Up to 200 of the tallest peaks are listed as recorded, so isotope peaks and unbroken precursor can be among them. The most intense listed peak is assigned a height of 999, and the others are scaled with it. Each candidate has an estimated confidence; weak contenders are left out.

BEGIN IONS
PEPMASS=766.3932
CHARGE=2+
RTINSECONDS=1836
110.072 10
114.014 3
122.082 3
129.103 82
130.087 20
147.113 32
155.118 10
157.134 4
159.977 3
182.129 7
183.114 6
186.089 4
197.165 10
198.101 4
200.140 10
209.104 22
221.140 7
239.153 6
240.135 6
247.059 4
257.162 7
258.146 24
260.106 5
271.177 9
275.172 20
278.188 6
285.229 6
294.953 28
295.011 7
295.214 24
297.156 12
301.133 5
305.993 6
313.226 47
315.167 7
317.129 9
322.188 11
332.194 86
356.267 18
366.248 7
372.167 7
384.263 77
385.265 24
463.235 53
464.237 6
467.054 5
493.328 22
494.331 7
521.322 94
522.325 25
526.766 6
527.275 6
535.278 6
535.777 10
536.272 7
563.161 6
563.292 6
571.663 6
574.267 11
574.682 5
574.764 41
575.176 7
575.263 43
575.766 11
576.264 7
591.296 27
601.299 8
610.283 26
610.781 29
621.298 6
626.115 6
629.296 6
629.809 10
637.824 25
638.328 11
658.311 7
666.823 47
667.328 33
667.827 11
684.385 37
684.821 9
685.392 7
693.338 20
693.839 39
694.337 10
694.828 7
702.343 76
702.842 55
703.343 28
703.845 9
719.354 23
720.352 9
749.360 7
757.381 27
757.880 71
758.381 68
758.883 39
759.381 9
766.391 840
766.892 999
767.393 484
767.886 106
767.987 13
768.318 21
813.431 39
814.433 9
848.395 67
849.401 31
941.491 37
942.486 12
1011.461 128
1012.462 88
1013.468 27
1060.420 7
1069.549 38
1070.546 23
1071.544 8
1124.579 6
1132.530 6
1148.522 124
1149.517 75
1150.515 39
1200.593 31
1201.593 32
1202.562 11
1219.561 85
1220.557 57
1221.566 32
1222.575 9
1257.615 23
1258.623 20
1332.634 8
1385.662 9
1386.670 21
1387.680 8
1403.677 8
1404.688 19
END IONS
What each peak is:
110.07 → imm H
129.10 → y1-H2O
130.09 → y1-NH3
147.11 → y1
182.13 → b2-H2O
183.11 → b2-NH3
186.09 → int(GQ)
200.14 → b2
209.10 → int(AH)
257.16 → y2-H2O
258.15 → y2-NH3
260.11 → int(QM)
275.17 → y2
285.23 → a3
295.21 → b3-H2O
301.13 → int(HY)
313.23 → b3
315.17 → y3-NH3
317.13 → int(QMG)
322.19 → int(IAH)
332.19 → y3
356.27 → a4
366.25 → b4-H2O
372.17 → int(AHY)
384.26 → b4
385.27 → b4 13C
463.24 → y4
464.24 → y4 13C
493.33 → a5
494.33 → a5 13C
521.32 → b5
522.33 → b5 13C
526.77 → b9-NH3^2+
535.28 → b9^2+
574.27 → y5-NH3
574.76 → y9^2+
575.26 → y9^2+ 13C
575.77 → y9^2+ 13C2
576.26 → y9^2+ 13C3
591.30 → y5
610.28 → y10^2+
610.78 → y10^2+ 13C
658.31 → y11-NH3^2+
666.82 → y11^2+
667.33 → y11^2+ 13C
667.83 → y11^2+ 13C2
684.39 → b6
684.82 → b12-NH3^2+
685.39 → b6 13C
693.34 → b12^2+
693.84 → y12-NH3^2+
694.34 → y12-NH3^2+ 13C
702.34 → y12^2+
702.84 → y12^2+ 13C
703.34 → y12^2+ 13C2
703.85 → y12^2+ 13C3
719.35 → y6
720.35 → y6 13C
757.38 → parent-H2O^2+
757.88 → parent-NH3^2+
758.38 → parent-NH3^2+ 13C
758.88 → parent-NH3^2+ 13C2
759.38 → parent-NH3^2+ 13C3
766.39 → parent^2+
766.89 → parent^2+ 13C
767.39 → parent^2+ 13C2
813.43 → b7
814.43 → b7 13C
848.40 → y7
849.40 → y7 13C
941.49 → b8
942.49 → b8 13C
1011.46 → y8
1012.46 → y8 13C
1013.47 → y8 13C2
1069.55 → b9
1070.55 → b9 13C
1071.54 → b9 13C2
1148.52 → y9
1149.52 → y9 13C
1150.52 → y9 13C2
1200.59 → b10
1201.59 → b10 13C
1219.56 → y10
1220.56 → y10 13C
1221.57 → y10 13C2
1222.58 → y10 13C3
1257.62 → b11
1258.62 → b11 13C
1332.63 → y11
1385.66 → b12
1386.67 → y12-NH3
1387.68 → y12-NH3 13C
1403.68 → y12
First choice: KAIAHYEQQMGQK (almost certain)
Formula: C66H106N20O20S; Calculated monoisotopic mass: 1530.7613 Da; Precursor mass error: +6.9 ppm; Precursor neutral mass: 1530.772 Da

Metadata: The sample analysed here came from Homo sapiens. MS2 fragmentation method: HCD.